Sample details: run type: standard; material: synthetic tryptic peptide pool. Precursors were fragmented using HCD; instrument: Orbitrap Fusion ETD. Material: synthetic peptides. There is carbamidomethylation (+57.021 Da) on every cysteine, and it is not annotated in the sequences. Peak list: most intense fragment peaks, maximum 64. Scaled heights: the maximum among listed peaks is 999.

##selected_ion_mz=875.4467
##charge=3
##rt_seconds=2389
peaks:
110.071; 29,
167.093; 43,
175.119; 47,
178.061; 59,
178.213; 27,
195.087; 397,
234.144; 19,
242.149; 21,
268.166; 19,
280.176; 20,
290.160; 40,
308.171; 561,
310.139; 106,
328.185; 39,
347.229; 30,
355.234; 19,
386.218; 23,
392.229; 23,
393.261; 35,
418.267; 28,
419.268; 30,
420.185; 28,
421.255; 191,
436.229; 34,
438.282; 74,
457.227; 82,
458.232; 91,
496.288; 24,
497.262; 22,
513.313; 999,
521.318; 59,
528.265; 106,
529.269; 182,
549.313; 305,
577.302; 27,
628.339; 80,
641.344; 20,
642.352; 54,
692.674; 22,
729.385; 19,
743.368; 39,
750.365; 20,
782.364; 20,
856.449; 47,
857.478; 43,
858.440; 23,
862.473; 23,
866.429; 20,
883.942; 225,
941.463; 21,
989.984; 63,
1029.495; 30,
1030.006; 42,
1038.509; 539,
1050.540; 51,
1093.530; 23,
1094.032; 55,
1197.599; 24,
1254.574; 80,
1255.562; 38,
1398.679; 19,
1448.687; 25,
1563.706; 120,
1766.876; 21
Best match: GHLLQPPDPGLTSNFGHLDDPGLAR
Match confidence: 99%
Modifications: none | Molecular formula: C116H178N34O36 | Observed mass: 2623.318 Da
Annotation:
ion	m/z
y1	175.12
y5	513.31
y6	628.34
y7	743.37
y8	856.45
y9²⁺	497.26
y10	1050.54
y11	1197.60
y13	1398.68
y14²⁺	750.37
y17	1766.88
y17²⁺	883.94
y19²⁺	989.98
y20²⁺	1038.51
b2	195.09
b3	308.17
b4	421.26
b5	549.31
b8	858.44
y5-NH3	496.29
y20-H2O²⁺	1029.50
y21-H2O²⁺	1093.53
y21-NH3²⁺	1094.03
b3-H2O	290.16
a2	167.09
a3	280.18
a4	393.26
a5	521.32
int. LQ	242.15
int. PGL	268.17
int. PPD	310.14
int. LLQ	355.23
int. PPDPGL	577.30
Imm-H	110.07
y20-H2O²⁺+i	1030.01